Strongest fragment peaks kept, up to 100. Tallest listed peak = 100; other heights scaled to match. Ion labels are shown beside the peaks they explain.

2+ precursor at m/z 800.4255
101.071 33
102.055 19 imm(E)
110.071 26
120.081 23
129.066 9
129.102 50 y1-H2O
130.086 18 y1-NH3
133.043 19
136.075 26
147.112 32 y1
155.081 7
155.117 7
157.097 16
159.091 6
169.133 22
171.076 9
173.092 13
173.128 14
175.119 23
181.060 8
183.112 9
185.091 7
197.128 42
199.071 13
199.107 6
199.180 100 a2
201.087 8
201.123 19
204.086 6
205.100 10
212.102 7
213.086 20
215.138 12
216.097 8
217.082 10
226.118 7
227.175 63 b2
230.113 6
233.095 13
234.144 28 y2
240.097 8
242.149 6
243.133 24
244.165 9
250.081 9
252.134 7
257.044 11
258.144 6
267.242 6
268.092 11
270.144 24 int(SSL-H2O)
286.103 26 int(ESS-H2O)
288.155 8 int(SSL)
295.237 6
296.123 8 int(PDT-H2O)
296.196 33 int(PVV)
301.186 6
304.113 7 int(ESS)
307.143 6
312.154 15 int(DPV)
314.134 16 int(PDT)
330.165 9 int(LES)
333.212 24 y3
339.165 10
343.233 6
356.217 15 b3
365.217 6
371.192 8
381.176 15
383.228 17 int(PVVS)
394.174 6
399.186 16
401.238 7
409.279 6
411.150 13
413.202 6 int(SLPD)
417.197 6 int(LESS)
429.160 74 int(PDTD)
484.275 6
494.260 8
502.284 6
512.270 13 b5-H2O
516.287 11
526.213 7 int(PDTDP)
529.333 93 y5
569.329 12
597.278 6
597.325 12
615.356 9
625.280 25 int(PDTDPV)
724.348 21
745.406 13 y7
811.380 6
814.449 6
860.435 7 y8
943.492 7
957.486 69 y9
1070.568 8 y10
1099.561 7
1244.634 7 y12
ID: LLESSLPDTDPVVSK - 99%
PTMs: none
Chemical formula: C70H118N16O26
Calculated mass: 1598.8403 Da
Explained intensity: 52%
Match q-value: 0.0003
Observed mass: 1598.836 Da
Specificity: one end was not made by the enzyme
Order not fixed by the main ion series: T9-D10, P11-V12

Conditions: The origin of the sample is Rattus norvegicus. Conditions of this sample: method: nanoLC-MS/MS, data-dependent acquisition, label-free. Digest: trypsin.